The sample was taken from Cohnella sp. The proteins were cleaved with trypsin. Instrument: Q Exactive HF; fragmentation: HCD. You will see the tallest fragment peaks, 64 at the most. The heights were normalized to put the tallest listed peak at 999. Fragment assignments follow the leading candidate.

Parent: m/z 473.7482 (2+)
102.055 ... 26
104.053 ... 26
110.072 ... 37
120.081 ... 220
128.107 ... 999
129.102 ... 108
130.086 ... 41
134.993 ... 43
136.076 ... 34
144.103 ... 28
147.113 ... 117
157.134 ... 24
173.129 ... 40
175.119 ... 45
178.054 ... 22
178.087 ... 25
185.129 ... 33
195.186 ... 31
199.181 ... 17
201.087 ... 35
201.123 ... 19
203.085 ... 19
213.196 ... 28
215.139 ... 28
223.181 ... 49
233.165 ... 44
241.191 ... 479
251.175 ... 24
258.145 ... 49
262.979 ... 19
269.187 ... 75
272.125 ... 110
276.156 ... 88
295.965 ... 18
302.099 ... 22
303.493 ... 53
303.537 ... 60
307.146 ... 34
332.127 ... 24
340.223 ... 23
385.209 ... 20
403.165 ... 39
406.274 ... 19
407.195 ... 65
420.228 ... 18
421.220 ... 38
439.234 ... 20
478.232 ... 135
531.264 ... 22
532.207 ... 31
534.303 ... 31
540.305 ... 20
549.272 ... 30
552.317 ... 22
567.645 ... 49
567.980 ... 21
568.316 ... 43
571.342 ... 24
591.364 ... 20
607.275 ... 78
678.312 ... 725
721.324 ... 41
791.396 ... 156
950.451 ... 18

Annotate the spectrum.
| m/z | ion |
|---|---|
| 147.113 | y1 +K |
| 276.156 | y2 +E |
| 407.195 | y3 +M |
| 478.232 | y4 +A |
| 607.275 | y5 +E |
| 678.312 | y6 +A |
| 791.396 | y7 +I |
| 269.187 | b2 +[Acetyl]-LI |
| 340.223 | b3 +A |
| 540.305 | b5 +EA |
| 129.102 | y1-H2O |
| 130.086 | y1-NH3 |
| 258.145 | y2-H2O |
| 251.175 | b2-H2O |
| 128.107 | a1 |
| 241.191 | a2 |
| 157.134 | int(IA-CO) |
| 185.129 | int(IA) |
| 201.087 | int(AE) |
| 203.085 | int(AM) |
| 272.125 | int(AEA) |
| 332.127 | int(EAM) |
| 385.209 | int(IAEA) |
| 403.165 | int(AEAM) |
| 102.055 | imm E |
| 104.053 | imm M |

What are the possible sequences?
[Acetyl]-LIAEAMEK
ID confidence: fairly confident, 85%

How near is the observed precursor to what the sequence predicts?
The computed m/z is 473.7493; the error is therefore -2.4 ppm.